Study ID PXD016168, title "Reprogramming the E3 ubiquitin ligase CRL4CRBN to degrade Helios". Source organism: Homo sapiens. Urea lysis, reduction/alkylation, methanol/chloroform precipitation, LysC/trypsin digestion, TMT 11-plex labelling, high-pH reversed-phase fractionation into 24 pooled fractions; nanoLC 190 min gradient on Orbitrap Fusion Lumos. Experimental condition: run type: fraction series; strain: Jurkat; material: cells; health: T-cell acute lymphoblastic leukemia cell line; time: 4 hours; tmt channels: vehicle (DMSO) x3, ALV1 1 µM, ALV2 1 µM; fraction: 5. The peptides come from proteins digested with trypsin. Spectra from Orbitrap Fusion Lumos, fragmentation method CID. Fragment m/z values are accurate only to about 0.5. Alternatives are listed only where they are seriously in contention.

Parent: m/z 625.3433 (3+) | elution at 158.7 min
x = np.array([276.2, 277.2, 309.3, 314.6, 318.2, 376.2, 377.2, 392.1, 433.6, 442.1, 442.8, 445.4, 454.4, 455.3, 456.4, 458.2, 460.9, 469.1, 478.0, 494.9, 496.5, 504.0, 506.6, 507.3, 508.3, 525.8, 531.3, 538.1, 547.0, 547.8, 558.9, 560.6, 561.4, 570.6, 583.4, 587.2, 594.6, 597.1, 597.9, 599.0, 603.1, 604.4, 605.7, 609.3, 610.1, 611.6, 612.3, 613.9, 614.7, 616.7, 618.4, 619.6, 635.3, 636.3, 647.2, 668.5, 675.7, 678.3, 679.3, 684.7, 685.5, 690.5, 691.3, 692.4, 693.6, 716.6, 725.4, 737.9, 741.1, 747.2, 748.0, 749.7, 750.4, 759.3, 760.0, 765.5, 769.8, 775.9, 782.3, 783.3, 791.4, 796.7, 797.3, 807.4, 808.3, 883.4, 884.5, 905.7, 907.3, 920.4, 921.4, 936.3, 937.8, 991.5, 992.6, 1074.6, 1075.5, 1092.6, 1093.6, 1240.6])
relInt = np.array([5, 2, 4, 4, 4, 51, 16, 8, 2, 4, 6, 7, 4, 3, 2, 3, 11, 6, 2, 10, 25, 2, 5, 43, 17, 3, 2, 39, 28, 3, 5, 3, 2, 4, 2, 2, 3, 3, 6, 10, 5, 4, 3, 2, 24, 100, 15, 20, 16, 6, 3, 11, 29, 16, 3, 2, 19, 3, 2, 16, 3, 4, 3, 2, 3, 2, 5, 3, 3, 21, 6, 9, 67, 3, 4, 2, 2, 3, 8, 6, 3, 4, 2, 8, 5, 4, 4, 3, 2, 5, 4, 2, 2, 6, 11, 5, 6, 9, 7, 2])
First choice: (+229.16)-EGVYELATFQMK(+229.16)
How sure: 0.99
Mods: a TMT 6/10/11-plex tag on the N-terminus and a TMT 6/10/11-plex tag on K12
Bonds covered: 8 of 11
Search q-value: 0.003
Neutral mass: 1873.008 Da
Order not shown by the fragments: E1-Y4
Peak annotations:
* 376.2 = y1
* 507.3 = y2
* 635.3 = y3
* 782.3 = y4
* 883.4 = y5
* 599.0 = y8^2
* 678.3 = b4
* 807.4 = b5
* 920.4 = b6
* 460.9 = b6^2
* 991.5 = b7
* 496.5 = b7^2
* 1092.6 = b8
* 547.0 = b8^2
* 684.7 = b10^2
* 538.1 = b8-H2O^2
* 611.6 = b9-H2O^2
* 619.6 = parent-H2O^3
* 377.2 = y1 M+1
* 508.3 = y2 M+1
* 636.3 = y3 M+1
* 808.3 = b5 M+1
* 1093.6 = b8 M+1